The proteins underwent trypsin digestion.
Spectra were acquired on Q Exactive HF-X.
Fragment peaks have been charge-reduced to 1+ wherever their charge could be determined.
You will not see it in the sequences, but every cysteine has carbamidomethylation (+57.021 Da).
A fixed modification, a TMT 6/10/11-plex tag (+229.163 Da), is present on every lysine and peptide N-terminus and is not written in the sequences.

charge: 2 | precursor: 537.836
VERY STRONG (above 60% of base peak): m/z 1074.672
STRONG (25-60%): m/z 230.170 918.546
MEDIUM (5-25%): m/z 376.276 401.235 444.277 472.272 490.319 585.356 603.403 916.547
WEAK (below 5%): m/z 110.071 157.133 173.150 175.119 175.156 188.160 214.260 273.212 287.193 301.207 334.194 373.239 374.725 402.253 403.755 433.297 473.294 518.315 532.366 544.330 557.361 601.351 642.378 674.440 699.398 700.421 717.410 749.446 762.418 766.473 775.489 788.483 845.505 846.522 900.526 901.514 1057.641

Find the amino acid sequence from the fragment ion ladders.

The precursor appears at m/z 537.836 with charge 2+; its neutral mass is 1073.657 Da.

y series, reading in from the C-terminus, initial value water plus a proton (19.018):
y1 376.276: +357.258 = K(+229.16)
y2 433.297: +57.021 = G
y3 490.319: +57.022 = G
y4 603.403: +113.084 = L/I
y5 674.440: +71.037 = A
y6 788.483: +114.043 = N
Step from the last y ion to MH+: 286.18 = G with the terminal +229.16

b ions in order from the N-terminus, measured from a proton (1.007):
b1 287.193: +286.186 = G with the terminal +229.16
b2 401.235: +114.042 = N
b3 472.272: +71.037 = A
b4 585.356: +113.084 = L/I
b5 642.378: +57.022 = G
b6 699.398: +57.020 = G
Between the last b ion and the whole peptide (MH+ - H2O): 357.26 = K(+229.16)

The peptide assignment is GNAIGGK, for which the calculated mass is 1073.660 Da. Caveat: nothing in these steps tells L from I.

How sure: very high
Fragment annotation: 376.276 y1 +K, 433.297 y2 +G, 490.319 y3 +G, 603.403 y4 +I, 674.440 y5 +A, 788.483 y6 +N, 287.193 b1 +G, 401.235 b2 +N, 472.272 b3 +A, 585.356 b4 +I, 642.378 b5 +G, 699.398 b6 +G, 473.294 y3-17, 373.239 a2, 444.277 a3, 557.361 a4, 1074.672 parent, 230.170 tag ion